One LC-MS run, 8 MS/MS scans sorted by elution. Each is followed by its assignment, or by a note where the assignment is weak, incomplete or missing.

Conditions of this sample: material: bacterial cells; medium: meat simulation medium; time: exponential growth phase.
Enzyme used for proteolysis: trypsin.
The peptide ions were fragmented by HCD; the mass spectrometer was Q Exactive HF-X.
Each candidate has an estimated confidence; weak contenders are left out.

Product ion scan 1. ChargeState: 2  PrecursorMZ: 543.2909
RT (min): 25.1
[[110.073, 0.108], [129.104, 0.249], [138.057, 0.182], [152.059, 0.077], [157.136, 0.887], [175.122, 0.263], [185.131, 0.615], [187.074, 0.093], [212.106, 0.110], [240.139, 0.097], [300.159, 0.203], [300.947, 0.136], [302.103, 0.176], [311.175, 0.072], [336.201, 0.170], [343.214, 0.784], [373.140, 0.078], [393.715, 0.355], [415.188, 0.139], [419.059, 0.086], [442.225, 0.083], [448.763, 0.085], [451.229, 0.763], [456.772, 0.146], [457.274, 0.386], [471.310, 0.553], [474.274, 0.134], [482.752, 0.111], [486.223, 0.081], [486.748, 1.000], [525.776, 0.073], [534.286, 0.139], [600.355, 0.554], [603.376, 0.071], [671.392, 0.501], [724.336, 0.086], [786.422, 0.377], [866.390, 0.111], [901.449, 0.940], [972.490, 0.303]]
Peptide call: LADDAEKPAR [0.99]
Modified residues: none
Elemental formula: C45H76N14O17
Mass error: +14.7 ppm
Source protein: Arginine--tRNA ligase (argS, A0AAW8RDA5)
Measured neutral mass: 1084.567 Da
Fragment ions:
[[110.073, 0.108] n/a, [129.104, 0.249] n/a, [138.057, 0.182] n/a, [152.059, 0.077] n/a, [157.136, 0.887] a(2), [175.122, 0.263] y(1), [185.131, 0.615] b(2), [187.074, 0.093] int AD, [212.106, 0.110] n/a, [240.139, 0.097] n/a, [300.159, 0.203] b(3), [300.947, 0.136] n/a, [302.103, 0.176] int ADD, [311.175, 0.072] n/a, [336.201, 0.170] y(6)²⁺, [343.214, 0.784] y(3), [373.140, 0.078] int ADDA, [393.715, 0.355] y(7)²⁺, [415.188, 0.139] b(4), [419.059, 0.086] n/a, [442.225, 0.083] y(8)-H2O²⁺, [448.763, 0.085] n/a, [451.229, 0.763] y(8)²⁺, [456.772, 0.146] n/a, [457.274, 0.386] n/a, [471.310, 0.553] y(4), [474.274, 0.134] n/a, [482.752, 0.111] n/a, [486.223, 0.081] b(5), [486.748, 1.000] y(9)²⁺, [525.776, 0.073] n/a, [534.286, 0.139] prec-H2O²⁺, [600.355, 0.554] y(5), [603.376, 0.071] n/a, [671.392, 0.501] y(6), [724.336, 0.086] n/a, [786.422, 0.377] y(7), [866.390, 0.111] n/a, [901.449, 0.940] y(8), [972.490, 0.303] y(9)]

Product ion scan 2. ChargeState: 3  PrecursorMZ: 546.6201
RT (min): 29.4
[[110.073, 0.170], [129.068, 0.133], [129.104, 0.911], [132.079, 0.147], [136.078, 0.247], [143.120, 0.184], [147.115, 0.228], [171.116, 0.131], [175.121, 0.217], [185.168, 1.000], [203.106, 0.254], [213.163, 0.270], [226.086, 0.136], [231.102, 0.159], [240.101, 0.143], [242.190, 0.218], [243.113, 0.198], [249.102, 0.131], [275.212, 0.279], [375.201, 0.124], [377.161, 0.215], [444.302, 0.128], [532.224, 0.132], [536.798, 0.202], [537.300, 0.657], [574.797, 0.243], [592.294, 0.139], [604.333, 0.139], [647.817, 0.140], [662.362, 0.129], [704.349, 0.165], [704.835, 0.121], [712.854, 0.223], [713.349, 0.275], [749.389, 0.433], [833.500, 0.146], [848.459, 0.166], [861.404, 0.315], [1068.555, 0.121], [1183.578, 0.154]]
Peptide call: VINQN[Deamidated]GYVSEETRK [0.85]; alternatively another sequence or form [0.15]
Modified residues: deamidation on N5
Elemental formula: C69H112N20O26
Mass error: +20.0 ppm
Measured neutral mass: 1636.838 Da
Fragment ions:
[[110.073, 0.170] n/a, [129.068, 0.133] n/a, [129.104, 0.911] y(1)-H2O, [132.079, 0.147] n/a, [136.078, 0.247] Y immonium, [143.120, 0.184] n/a, [147.115, 0.228] y(1), [171.116, 0.131] n/a, [175.121, 0.217] n/a, [185.168, 1.000] a(2), [203.106, 0.254] n/a, [213.163, 0.270] b(2), [226.086, 0.136] n/a, [231.102, 0.159] n/a, [240.101, 0.143] n/a, [242.190, 0.218] n/a, [243.113, 0.198] n/a, [249.102, 0.131] n/a, [275.212, 0.279] n/a, [375.201, 0.124] y(6)²⁺, [377.161, 0.215] n/a, [444.302, 0.128] n/a, [532.224, 0.132] n/a, [536.798, 0.202] n/a, [537.300, 0.657] n/a, [574.797, 0.243] n/a, [592.294, 0.139] y(10)²⁺, [604.333, 0.139] n/a, [647.817, 0.140] n/a, [662.362, 0.129] y(5), [704.349, 0.165] n/a, [704.835, 0.121] y(12)-NH3²⁺, [712.854, 0.223] n/a, [713.349, 0.275] y(12)²⁺, [749.389, 0.433] y(6), [833.500, 0.146] n/a, [848.459, 0.166] y(7), [861.404, 0.315] n/a, [1068.555, 0.121] y(9), [1183.578, 0.154] y(10)]

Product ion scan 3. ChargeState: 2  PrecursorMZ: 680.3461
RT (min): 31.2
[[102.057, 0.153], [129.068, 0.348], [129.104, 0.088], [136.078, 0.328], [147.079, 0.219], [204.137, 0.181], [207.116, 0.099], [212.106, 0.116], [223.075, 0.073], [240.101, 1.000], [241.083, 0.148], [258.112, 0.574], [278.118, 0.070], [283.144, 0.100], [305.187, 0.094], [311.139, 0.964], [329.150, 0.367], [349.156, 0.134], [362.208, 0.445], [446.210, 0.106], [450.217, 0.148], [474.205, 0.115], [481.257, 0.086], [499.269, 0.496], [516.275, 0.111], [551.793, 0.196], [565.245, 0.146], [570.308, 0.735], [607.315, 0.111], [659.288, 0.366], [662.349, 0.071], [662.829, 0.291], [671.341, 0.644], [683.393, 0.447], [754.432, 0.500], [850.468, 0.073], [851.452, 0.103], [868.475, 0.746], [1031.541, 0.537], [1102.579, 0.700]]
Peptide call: EQAYNAIAHGTGK [0.99]
Modified residues: none
Elemental formula: C58H90N18O20
Mass error: +14.5 ppm
Source protein: 2,3-bisphosphoglycerate-independent phosphoglycerate mutase (gpmI, A0A2R7ZYQ7)
Measured neutral mass: 1358.678 Da
Fragment ions:
[[102.057, 0.153] a(1), [129.068, 0.348] n/a, [129.104, 0.088] y(1)-H2O, [136.078, 0.328] Y immonium, [147.079, 0.219] n/a, [204.137, 0.181] y(2), [207.116, 0.099] n/a, [212.106, 0.116] n/a, [223.075, 0.073] n/a, [240.101, 1.000] b(2)-H2O, [241.083, 0.148] b(2)-NH3, [258.112, 0.574] b(2), [278.118, 0.070] int YN, [283.144, 0.100] n/a, [305.187, 0.094] y(3), [311.139, 0.964] b(3)-H2O, [329.150, 0.367] b(3), [349.156, 0.134] int AYN, [362.208, 0.445] y(4), [446.210, 0.106] n/a, [450.217, 0.148] n/a, [474.205, 0.115] b(4)-H2O, [481.257, 0.086] y(5)-H2O, [499.269, 0.496] y(5), [516.275, 0.111] y(10)²⁺, [551.793, 0.196] y(11)²⁺, [565.245, 0.146] n/a, [570.308, 0.735] y(6), [607.315, 0.111] y(12)-NH3²⁺, [659.288, 0.366] b(6)-H2O, [662.349, 0.071] n/a, [662.829, 0.291] n/a, [671.341, 0.644] prec-H2O²⁺, [683.393, 0.447] y(7), [754.432, 0.500] y(8), [850.468, 0.073] y(9)-H2O, [851.452, 0.103] y(9)-NH3, [868.475, 0.746] y(9), [1031.541, 0.537] y(10), [1102.579, 0.700] y(11)]

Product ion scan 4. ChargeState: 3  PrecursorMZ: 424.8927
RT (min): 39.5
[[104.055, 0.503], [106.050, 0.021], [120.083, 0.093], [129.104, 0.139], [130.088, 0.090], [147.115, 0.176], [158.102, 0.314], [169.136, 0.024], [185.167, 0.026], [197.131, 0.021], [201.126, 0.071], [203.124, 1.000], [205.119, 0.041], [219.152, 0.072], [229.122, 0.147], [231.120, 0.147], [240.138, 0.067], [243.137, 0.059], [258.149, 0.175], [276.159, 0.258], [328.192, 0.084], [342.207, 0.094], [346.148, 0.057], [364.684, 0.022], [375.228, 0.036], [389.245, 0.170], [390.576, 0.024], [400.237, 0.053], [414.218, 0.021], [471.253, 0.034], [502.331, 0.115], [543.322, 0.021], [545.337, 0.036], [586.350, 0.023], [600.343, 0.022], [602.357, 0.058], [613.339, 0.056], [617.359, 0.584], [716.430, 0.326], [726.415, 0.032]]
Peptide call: LEHYWPEAVK via the M+1 peak [0.40]; alternatively another sequence or form [0.60]
Measured neutral mass: 1271.656 Da (M+1 peak)
Fragment ions:
[[104.055, 0.503] n/a, [106.050, 0.021] n/a, [120.083, 0.093] n/a, [129.104, 0.139] n/a, [130.088, 0.090] y(1)-NH3, [147.115, 0.176] y(1), [158.102, 0.314] n/a, [169.136, 0.024] n/a, [185.167, 0.026] n/a, [197.131, 0.021] n/a, [201.126, 0.071] n/a, [203.124, 1.000] n/a, [205.119, 0.041] n/a, [219.152, 0.072] n/a, [229.122, 0.147] n/a, [231.120, 0.147] n/a, [240.138, 0.067] n/a, [243.137, 0.059] b(2), [258.149, 0.175] n/a, [276.159, 0.258] n/a, [328.192, 0.084] n/a, [342.207, 0.094] n/a, [346.148, 0.057] n/a, [364.684, 0.022] n/a, [375.228, 0.036] n/a, [389.245, 0.170] n/a, [390.576, 0.024] n/a, [400.237, 0.053] n/a, [414.218, 0.021] n/a, [471.253, 0.034] n/a, [502.331, 0.115] n/a, [543.322, 0.021] y(5), [545.337, 0.036] n/a, [586.350, 0.023] n/a, [600.343, 0.022] n/a, [602.357, 0.058] n/a, [613.339, 0.056] n/a, [617.359, 0.584] n/a, [716.430, 0.326] n/a, [726.415, 0.032] n/a]

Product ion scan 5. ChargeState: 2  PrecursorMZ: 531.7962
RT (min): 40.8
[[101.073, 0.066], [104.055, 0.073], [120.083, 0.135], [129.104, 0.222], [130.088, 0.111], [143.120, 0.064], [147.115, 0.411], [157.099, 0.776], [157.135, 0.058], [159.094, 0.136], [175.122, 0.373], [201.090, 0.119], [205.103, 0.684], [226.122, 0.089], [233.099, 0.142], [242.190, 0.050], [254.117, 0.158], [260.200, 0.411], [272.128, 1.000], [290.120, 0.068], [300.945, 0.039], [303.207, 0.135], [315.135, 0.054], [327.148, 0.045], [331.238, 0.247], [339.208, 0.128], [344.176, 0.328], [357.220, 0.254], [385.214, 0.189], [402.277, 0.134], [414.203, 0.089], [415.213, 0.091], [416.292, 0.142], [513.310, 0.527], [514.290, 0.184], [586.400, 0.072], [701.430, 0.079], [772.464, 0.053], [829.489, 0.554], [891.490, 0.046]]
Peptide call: TMGADAVIGVK via the M+1 peak [0.99]
Modified residues: none
Elemental formula: C45H80N12O15S
Measured neutral mass: 1061.578 Da (M+1 peak)
Fragment ions:
[[101.073, 0.066] n/a, [104.055, 0.073] M immonium, [120.083, 0.135] n/a, [129.104, 0.222] y(1)-H2O, [130.088, 0.111] y(1)-NH3, [143.120, 0.064] n/a, [147.115, 0.411] y(1), [157.099, 0.776] n/a, [157.135, 0.058] n/a, [159.094, 0.136] n/a, [175.122, 0.373] n/a, [201.090, 0.119] n/a, [205.103, 0.684] a(2), [226.122, 0.089] n/a, [233.099, 0.142] b(2), [242.190, 0.050] n/a, [254.117, 0.158] n/a, [260.200, 0.411] n/a, [272.128, 1.000] n/a, [290.120, 0.068] b(3), [300.945, 0.039] n/a, [303.207, 0.135] y(3), [315.135, 0.054] int GADA, [327.148, 0.045] n/a, [331.238, 0.247] n/a, [339.208, 0.128] n/a, [344.176, 0.328] n/a, [357.220, 0.254] n/a, [385.214, 0.189] n/a, [402.277, 0.134] n/a, [414.203, 0.089] n/a, [415.213, 0.091] n/a, [416.292, 0.142] y(4), [513.310, 0.527] n/a, [514.290, 0.184] n/a, [586.400, 0.072] y(6), [701.430, 0.079] y(7), [772.464, 0.053] y(8), [829.489, 0.554] y(9), [891.490, 0.046] n/a]

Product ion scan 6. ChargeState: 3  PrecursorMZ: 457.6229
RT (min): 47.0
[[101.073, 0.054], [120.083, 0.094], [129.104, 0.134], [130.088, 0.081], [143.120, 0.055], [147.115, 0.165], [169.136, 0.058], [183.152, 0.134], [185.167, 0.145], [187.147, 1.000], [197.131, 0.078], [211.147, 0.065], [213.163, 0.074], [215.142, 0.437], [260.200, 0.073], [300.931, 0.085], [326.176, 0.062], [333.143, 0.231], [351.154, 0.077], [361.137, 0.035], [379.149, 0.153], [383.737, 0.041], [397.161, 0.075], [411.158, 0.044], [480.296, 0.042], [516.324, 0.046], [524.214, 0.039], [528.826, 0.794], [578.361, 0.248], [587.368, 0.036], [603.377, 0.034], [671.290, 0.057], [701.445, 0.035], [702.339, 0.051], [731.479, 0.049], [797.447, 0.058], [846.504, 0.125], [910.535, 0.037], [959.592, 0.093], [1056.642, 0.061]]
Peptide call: TLVPLDKETILK via the M+1 peak [0.99]
Modified residues: none
Elemental formula: C63H112N14O19
Measured neutral mass: 1369.847 Da (M+1 peak)
Fragment ions:
[[101.073, 0.054] n/a, [120.083, 0.094] n/a, [129.104, 0.134] y(1)-H2O, [130.088, 0.081] y(1)-NH3, [143.120, 0.055] n/a, [147.115, 0.165] y(1), [169.136, 0.058] n/a, [183.152, 0.134] int PL-CO, [185.167, 0.145] int LV-CO, [187.147, 1.000] y(3)²⁺, [197.131, 0.078] b(2)-H2O, [211.147, 0.065] int PL, [213.163, 0.074] int LV, [215.142, 0.437] b(2), [260.200, 0.073] y(2), [300.931, 0.085] n/a, [326.176, 0.062] int PLD, [333.143, 0.231] n/a, [351.154, 0.077] n/a, [361.137, 0.035] n/a, [379.149, 0.153] n/a, [383.737, 0.041] n/a, [397.161, 0.075] n/a, [411.158, 0.044] n/a, [480.296, 0.042] y(8)²⁺, [516.324, 0.046] n/a, [524.214, 0.039] n/a, [528.826, 0.794] y(9)²⁺, [578.361, 0.248] y(10)²⁺, [587.368, 0.036] n/a, [603.377, 0.034] y(5), [671.290, 0.057] n/a, [701.445, 0.035] n/a, [702.339, 0.051] n/a, [731.479, 0.049] y(6), [797.447, 0.058] n/a, [846.504, 0.125] y(7), [910.535, 0.037] n/a, [959.592, 0.093] y(8), [1056.642, 0.061] y(9)]

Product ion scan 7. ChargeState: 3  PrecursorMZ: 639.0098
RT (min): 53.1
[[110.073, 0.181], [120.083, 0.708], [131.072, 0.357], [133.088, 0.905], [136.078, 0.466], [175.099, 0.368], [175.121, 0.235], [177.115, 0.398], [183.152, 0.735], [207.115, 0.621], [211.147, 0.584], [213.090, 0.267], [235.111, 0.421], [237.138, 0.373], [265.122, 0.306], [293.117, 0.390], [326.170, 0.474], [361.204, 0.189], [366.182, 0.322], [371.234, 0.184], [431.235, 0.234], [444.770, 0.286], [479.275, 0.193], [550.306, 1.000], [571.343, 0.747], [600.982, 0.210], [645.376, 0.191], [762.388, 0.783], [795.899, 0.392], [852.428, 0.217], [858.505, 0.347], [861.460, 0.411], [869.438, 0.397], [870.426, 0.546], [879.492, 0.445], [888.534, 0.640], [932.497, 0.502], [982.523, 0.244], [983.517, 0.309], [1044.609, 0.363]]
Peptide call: LPLSFFDNTPHGNVISR via the M+1 peak [0.90]
Modified residues: none
Elemental formula: C87H132N24O25
Measured neutral mass: 1914.008 Da (M+1 peak)
Fragment ions:
[[110.073, 0.181] H immonium, [120.083, 0.708] F immonium, [131.072, 0.357] n/a, [133.088, 0.905] n/a, [136.078, 0.466] n/a, [175.099, 0.368] n/a, [175.121, 0.235] y(1), [177.115, 0.398] n/a, [183.152, 0.735] a(2), [207.115, 0.621] n/a, [211.147, 0.584] b(2), [213.090, 0.267] n/a, [235.111, 0.421] n/a, [237.138, 0.373] n/a, [265.122, 0.306] n/a, [293.117, 0.390] n/a, [326.170, 0.474] n/a, [361.204, 0.189] n/a, [366.182, 0.322] n/a, [371.234, 0.184] n/a, [431.235, 0.234] n/a, [444.770, 0.286] n/a, [479.275, 0.193] n/a, [550.306, 1.000] n/a, [571.343, 0.747] n/a, [600.982, 0.210] y(16)³⁺, [645.376, 0.191] y(6), [762.388, 0.783] n/a, [795.899, 0.392] y(14)²⁺, [852.428, 0.217] n/a, [858.505, 0.347] n/a, [861.460, 0.411] n/a, [869.438, 0.397] n/a, [870.426, 0.546] n/a, [879.492, 0.445] y(8), [888.534, 0.640] n/a, [932.497, 0.502] n/a, [982.523, 0.244] n/a, [983.517, 0.309] n/a, [1044.609, 0.363] n/a]

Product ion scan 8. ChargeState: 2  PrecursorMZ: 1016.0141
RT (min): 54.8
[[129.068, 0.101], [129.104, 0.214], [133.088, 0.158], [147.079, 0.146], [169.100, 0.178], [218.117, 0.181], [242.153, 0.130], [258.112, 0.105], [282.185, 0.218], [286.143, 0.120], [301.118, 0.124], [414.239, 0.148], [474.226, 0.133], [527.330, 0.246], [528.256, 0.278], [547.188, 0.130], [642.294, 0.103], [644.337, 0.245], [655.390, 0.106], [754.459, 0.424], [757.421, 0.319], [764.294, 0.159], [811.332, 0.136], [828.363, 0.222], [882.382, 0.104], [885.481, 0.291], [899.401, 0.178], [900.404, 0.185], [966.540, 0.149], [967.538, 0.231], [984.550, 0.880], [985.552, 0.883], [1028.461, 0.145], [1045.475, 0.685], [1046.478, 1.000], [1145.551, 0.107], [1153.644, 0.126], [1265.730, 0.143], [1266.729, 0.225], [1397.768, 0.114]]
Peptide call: TEKDGLIQVPAIMDNGEAGA via the M+2 peak [0.90]
Modified residues: none
Elemental formula: C85H141N23O32S
Source protein: Aspartyl/glutamyl-tRNA(Asn/Gln) amidotransferase subunit C (gatC, A0AAW8R964)
Measured neutral mass: 2030.014 Da (M+2 peak)
Fragment ions:
[[129.068, 0.101] y(2)-H2O, [129.104, 0.214] n/a, [133.088, 0.158] n/a, [147.079, 0.146] y(2), [169.100, 0.178] n/a, [218.117, 0.181] y(3), [242.153, 0.130] n/a, [258.112, 0.105] int GEA, [282.185, 0.218] int PAI, [286.143, 0.120] int DGL, [301.118, 0.124] int NGE, [414.239, 0.148] int KDGL, [474.226, 0.133] b(4), [527.330, 0.246] n/a, [528.256, 0.278] int PAIMD, [547.188, 0.130] n/a, [642.294, 0.103] n/a, [644.337, 0.245] b(6), [655.390, 0.106] n/a, [754.459, 0.424] n/a, [757.421, 0.319] b(7), [764.294, 0.159] y(8), [811.332, 0.136] n/a, [828.363, 0.222] n/a, [882.382, 0.104] n/a, [885.481, 0.291] b(8), [899.401, 0.178] n/a, [900.404, 0.185] n/a, [966.540, 0.149] b(9)-H2O, [967.538, 0.231] b(9)-H2O+i, [984.550, 0.880] b(9), [985.552, 0.883] b(9)+i, [1028.461, 0.145] n/a, [1045.475, 0.685] y(11), [1046.478, 1.000] y(11)+i, [1145.551, 0.107] n/a, [1153.644, 0.126] n/a, [1265.730, 0.143] b(12), [1266.729, 0.225] b(12)+i, [1397.768, 0.114] n/a]